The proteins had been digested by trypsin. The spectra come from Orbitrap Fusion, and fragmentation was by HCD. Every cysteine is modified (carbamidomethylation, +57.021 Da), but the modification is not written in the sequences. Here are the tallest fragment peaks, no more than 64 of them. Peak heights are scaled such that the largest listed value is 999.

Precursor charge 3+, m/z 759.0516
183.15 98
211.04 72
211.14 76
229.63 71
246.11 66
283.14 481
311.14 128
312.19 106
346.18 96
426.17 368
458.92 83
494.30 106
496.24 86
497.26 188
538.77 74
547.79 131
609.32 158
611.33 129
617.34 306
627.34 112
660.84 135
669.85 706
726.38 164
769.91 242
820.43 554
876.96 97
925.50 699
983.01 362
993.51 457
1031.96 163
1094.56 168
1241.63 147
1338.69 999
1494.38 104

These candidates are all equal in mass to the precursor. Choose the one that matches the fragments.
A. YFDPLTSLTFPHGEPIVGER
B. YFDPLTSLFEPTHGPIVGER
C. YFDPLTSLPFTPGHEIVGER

YFDPLTSLPFTPGHEIVGER, option C. Ion matches (b and y): 12 for A, 10 for B and 15 for C.

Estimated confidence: 99%
Marked peaks:
993.51 → y9
497.26 → y9^2
1094.56 → y10
547.79 → y10^2
1241.63 → y11
1338.69 → y12
669.85 → y12^2
726.38 → y13^2
769.91 → y14^2
820.43 → y15^2
876.96 → y16^2
925.50 → y17^2
617.34 → y17^3
983.01 → y18^2
311.14 → b2
426.17 → b3
538.77 → y10-H2O^2
660.84 → y12-H2O^2
283.14 → a2
183.15 → int PL-CO
211.14 → int PL
312.19 → int PLT
346.18 → int PFT